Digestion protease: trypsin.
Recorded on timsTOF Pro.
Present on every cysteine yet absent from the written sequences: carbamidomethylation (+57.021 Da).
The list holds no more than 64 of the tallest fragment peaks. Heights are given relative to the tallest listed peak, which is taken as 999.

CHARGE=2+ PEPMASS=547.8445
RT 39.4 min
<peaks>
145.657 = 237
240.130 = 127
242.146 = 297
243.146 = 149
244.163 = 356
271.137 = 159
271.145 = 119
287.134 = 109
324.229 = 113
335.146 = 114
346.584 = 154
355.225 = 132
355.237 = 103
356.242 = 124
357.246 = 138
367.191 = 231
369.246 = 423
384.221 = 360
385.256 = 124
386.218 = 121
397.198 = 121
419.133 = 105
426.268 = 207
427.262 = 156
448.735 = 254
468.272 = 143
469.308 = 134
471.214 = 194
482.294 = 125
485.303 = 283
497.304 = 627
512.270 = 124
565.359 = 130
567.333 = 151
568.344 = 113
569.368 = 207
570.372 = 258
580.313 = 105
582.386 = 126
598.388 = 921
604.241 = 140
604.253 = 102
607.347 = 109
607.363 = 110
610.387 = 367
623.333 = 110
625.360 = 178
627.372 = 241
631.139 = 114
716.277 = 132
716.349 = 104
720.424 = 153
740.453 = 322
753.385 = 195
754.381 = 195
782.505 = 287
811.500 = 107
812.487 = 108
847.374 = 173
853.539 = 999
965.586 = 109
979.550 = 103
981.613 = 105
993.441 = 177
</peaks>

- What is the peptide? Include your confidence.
  IQAAIIQIPK (confidence 99%)

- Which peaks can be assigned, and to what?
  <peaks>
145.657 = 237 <n/a>
240.130 = 127 <n/a>
242.146 = 297 <b2>
243.146 = 149 <n/a>
244.163 = 356 <y2>
271.137 = 159 <int. QAA>
271.145 = 119 <n/a>
287.134 = 109 <n/a>
324.229 = 113 <n/a>
335.146 = 114 <n/a>
346.584 = 154 <n/a>
355.225 = 132 <n/a>
355.237 = 103 <n/a>
356.242 = 124 <y6++>
357.246 = 138 <y3>
367.191 = 231 <b4-NH3>
369.246 = 423 <int. AAII>
384.221 = 360 <b4>
385.256 = 124 <n/a>
386.218 = 121 <n/a>
397.198 = 121 <n/a>
419.133 = 105 <n/a>
426.268 = 207 <int. AIIQ>
427.262 = 156 <n/a>
448.735 = 254 <n/a>
468.272 = 143 <y4-NH3>
469.308 = 134 <a5>
471.214 = 194 <n/a>
482.294 = 125 <n/a>
485.303 = 283 <y4>
497.304 = 627 <b5>
512.270 = 124 <n/a>
565.359 = 130 <n/a>
567.333 = 151 <n/a>
568.344 = 113 <n/a>
569.368 = 207 <n/a>
570.372 = 258 <n/a>
580.313 = 105 <n/a>
582.386 = 126 <n/a>
598.388 = 921 <y5>
604.241 = 140 <n/a>
604.253 = 102 <n/a>
607.347 = 109 <n/a>
607.363 = 110 <n/a>
610.387 = 367 <b6>
623.333 = 110 <n/a>
625.360 = 178 <n/a>
627.372 = 241 <n/a>
631.139 = 114 <n/a>
716.277 = 132 <n/a>
716.349 = 104 <n/a>
720.424 = 153 <b7-H2O>
740.453 = 322 <n/a>
753.385 = 195 <n/a>
754.381 = 195 <n/a>
782.505 = 287 <y7>
811.500 = 107 <n/a>
812.487 = 108 <n/a>
847.374 = 173 <n/a>
853.539 = 999 <y8>
965.586 = 109 <n/a>
979.550 = 103 <n/a>
981.613 = 105 <y9>
993.441 = 177 <n/a>
</peaks>

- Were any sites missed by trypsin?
  It has none.